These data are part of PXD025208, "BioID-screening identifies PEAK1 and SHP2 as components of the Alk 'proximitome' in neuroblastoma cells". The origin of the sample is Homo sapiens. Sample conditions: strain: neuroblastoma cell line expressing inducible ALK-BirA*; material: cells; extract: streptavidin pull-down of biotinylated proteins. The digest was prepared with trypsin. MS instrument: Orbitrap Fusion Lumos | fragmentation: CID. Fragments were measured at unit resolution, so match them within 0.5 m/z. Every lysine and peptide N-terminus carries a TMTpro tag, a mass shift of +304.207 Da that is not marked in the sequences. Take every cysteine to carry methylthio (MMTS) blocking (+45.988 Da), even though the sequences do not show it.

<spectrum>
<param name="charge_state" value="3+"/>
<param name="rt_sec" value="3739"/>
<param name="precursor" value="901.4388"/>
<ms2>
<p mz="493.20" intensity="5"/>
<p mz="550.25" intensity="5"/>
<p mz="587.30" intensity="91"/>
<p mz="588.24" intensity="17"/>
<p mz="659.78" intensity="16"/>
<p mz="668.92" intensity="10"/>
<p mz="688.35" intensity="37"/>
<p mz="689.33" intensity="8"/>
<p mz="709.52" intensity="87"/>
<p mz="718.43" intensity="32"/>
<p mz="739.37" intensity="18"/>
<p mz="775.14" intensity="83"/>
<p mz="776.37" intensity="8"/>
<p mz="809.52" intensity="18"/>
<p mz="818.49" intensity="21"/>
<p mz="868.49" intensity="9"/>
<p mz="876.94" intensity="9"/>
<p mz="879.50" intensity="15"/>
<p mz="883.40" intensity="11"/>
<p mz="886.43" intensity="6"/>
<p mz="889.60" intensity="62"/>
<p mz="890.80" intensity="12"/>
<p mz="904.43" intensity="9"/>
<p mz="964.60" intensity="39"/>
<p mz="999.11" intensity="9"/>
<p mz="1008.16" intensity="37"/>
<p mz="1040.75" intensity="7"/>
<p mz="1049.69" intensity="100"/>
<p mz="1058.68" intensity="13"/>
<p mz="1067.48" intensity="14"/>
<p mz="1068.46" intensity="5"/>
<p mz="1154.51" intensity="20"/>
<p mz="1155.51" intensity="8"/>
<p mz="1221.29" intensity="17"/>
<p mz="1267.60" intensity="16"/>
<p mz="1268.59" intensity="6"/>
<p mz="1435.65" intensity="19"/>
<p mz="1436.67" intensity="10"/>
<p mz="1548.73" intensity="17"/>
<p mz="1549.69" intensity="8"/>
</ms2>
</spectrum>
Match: NSVDEQEETVISYESTPEVSR, 90%
Molecular formula: C107[13C]7H181N27[15N]2O46; Bond coverage: 10 of 20; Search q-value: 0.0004; From protein: Pleckstrin homology domain-containing family A member 5 (PLEKHA5, Q9HAU0); Location: 1059-1079; Taxon: Homo sapiens; Neutral mass: 2701.295 Da; Residues the ladder does not order: N1-V3, D4-T9, P17-V19, S20-R21
Assignments:
587.30,y5
688.35,y6
904.43,y8
1067.48,y9
1154.51,y10
1267.60,y11
1049.69,y18^2+
668.92,b9^2+
1435.65,b10
718.43,b10^2+
1548.73,b11
775.14,b11^2+
818.49,b12^2+
964.60,b14^2+
1008.16,b15^2+
1058.68,b16^2+
1221.29,b19^2+
886.43,y8-H2O
709.52,b10-H2O^2+
809.52,b12-H2O^2+
999.11,b15-H2O^2+
588.24,y5 M+1
689.33,y6 M+1
1068.46,y9 M+1
1155.51,y10 M+1
1268.59,y11 M+1
1436.67,b10 M+1
1549.69,b11 M+1